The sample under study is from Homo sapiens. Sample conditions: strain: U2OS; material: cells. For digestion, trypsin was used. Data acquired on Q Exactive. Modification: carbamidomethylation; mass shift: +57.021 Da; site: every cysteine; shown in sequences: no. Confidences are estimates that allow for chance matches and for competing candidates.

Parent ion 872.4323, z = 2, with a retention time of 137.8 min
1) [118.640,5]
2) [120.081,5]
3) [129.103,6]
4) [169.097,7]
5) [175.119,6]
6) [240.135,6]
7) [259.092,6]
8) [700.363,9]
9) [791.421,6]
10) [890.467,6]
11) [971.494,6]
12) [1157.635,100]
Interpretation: GDEEGVPAVVIDMSGLR
Match probability: 90%
Theoretical neutral mass: 1742.8509 Da
Mass error: -0.5 ppm
Bonds covered: 4 of 16
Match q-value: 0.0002
Organism: Homo sapiens
Precursor neutral mass: 1742.850 Da
What each peak is: 169.097 PA internal, 175.119 y1, 259.092 EE internal, 791.421 y7, 890.467 y8, 1157.635 y11